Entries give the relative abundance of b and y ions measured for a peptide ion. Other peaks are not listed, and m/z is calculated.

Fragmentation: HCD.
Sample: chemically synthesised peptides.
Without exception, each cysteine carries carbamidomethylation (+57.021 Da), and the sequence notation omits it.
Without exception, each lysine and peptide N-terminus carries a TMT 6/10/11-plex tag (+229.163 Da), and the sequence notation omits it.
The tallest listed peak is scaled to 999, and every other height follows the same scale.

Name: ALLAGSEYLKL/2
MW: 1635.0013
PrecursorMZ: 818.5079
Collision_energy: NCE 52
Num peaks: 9
301.207 999 b1
414.291 549 b2
489.360 80 y2
527.375 210 b3
598.413 80 b4
602.444 20 y3
655.434 60 b5
742.466 50 b6
871.509 30 b7

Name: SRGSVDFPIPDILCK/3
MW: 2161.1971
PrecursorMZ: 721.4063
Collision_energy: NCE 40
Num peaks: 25
237.155 10 b2^2
309.182 20 b4^2
358.716 20 b5^2
376.276 210 y1
416.230 999 b6^2
439.254 20 y5^2
473.303 20 b2
487.781 10 y6^2
489.764 260 b7^2
536.306 420 y2
538.290 490 b8^2
594.832 60 b9^2
617.357 10 b4
649.390 260 y3
700.872 50 b11^2
716.425 30 b5
762.474 160 y4
831.452 500 b6
877.501 100 y5
974.554 360 y6
978.521 190 b7
1075.573 20 b8
1087.638 20 y7
1188.657 30 b9
1400.737 20 b11

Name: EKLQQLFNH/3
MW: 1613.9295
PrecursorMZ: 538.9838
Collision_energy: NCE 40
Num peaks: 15
156.077 999 y1
270.120 90 y2
358.739 80 b2^2
359.213 40 b1
415.281 150 b3^2
417.188 20 y3
479.310 500 b4^2
543.340 839 b5^2
599.882 290 b6^2
673.416 70 b7^2
716.471 20 b2
730.437 60 b8^2
829.555 10 b3
957.613 30 b4
1085.672 20 b5

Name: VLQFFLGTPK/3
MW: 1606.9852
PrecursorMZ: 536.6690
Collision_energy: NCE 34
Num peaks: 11
237.168 320 y2^2
376.276 210 y1
442.323 120 b2
473.328 999 y2
570.381 619 b3
631.398 380 y4
717.450 929 b4
744.482 100 y5
864.518 500 b5
977.602 90 b6
1034.624 80 b7

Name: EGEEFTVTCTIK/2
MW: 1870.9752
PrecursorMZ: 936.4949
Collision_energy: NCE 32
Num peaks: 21
359.213 470 b1
376.276 999 y1
416.234 90 b2
489.360 250 y2
545.277 410 b3
590.407 240 y3
674.319 440 b4
750.438 260 y4
821.388 320 b5
851.486 589 y5
922.436 390 b6
950.554 240 y6
1021.504 390 b7
1051.602 290 y7
1122.552 190 b8
1198.670 250 y8
1282.582 80 b9
1327.713 160 y9
1383.630 140 b10
1496.714 180 b11
1513.777 120 y11

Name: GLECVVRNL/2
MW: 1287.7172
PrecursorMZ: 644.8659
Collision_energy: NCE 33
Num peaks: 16
132.102 40 y1
246.145 130 y2
287.192 190 b1
400.276 190 b2
402.246 110 y3
501.314 140 y4
522.297 999 b7^2
529.318 430 b3
579.319 440 b8^2
600.383 90 y5
689.349 460 b4
760.413 430 y6
788.417 599 b5
887.486 340 b6
889.456 180 y7
1002.540 80 y8

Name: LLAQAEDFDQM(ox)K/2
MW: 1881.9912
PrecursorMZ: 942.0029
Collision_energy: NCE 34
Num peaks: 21
343.254 999 b1
376.276 428 y1
456.338 856 b2
523.311 48 y2
527.375 714 b3
651.370 333 y3
655.434 666 b4
726.471 285 b5
766.397 48 y4
855.514 238 b6
913.465 190 y5
970.541 476 b7
1028.492 95 y6
1117.609 95 b8
1157.535 95 y7
1228.572 95 y8
1232.636 523 b9
1356.630 48 y9
1360.695 143 b10
1427.667 95 y10
1540.751 95 y11

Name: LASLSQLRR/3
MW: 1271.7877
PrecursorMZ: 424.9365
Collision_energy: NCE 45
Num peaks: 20
166.114 10 y2^2
175.119 989 y1
222.656 20 y3^2
330.201 30 y5^2
331.220 20 y2
343.254 749 b1
386.743 20 y6^2
414.291 999 b2
430.259 30 y7^2
444.304 20 y3
465.778 50 y8^2
501.323 809 b3
572.363 20 y4
614.407 90 b4
659.395 40 y5
701.440 40 b5
772.479 10 y6
829.498 10 b6
859.511 20 y7
930.548 30 y8